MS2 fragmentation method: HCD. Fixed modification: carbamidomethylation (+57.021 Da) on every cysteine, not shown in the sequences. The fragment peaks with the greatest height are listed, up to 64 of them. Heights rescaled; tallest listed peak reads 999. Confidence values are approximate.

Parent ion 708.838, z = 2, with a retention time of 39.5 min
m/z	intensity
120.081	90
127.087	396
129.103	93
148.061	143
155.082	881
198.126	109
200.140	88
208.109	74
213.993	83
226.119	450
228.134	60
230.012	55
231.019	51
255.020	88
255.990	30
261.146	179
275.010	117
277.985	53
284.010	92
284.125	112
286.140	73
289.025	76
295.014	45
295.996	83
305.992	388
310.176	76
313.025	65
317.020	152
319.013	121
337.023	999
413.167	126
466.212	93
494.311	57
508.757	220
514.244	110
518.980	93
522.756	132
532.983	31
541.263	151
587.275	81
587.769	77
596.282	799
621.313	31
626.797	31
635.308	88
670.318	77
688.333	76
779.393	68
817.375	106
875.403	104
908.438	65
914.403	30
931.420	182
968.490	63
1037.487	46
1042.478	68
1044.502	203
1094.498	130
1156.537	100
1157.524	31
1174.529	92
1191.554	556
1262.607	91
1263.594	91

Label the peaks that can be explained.
148.061 y1 +E, 261.146 y2 +L, 779.393 y6, 908.438 y7 +E, 1037.487 y8 +E, 1094.498 y9 +G, 1191.554 y10 +P, 596.282 y10 2+, 1262.607 y11 +A, 155.082 b2 +GP, 226.119 b3 +A, 1042.478 b10, 1156.537 b11 +N, 635.308 b12 2+ +L, 1174.529 y10-NH3, 587.275 y10-H2O 2+, 587.769 y10-NH3 2+, 208.109 b3-H2O, 626.797 b12-NH3 2+, 127.087 a2, 198.126 a3, 200.140 internal-NL-CO, 228.134 internal-NL, 284.125 internal-PGE, 413.167 internal-PGEE, 541.263 internal-PGEEK, 688.333 internal-PGEEKF, 120.081 imm(F)

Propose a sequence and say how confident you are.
{"GPAPGEEKFENLE": 0.99}

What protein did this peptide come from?
Zinc finger protein 263 (ZNF263, O14978), residues 292 to 304.

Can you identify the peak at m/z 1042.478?
The peak at m/z 1042.478 is assigned to b10, which represents the first 10 residues (GPAPGEEKFE), charge 1+.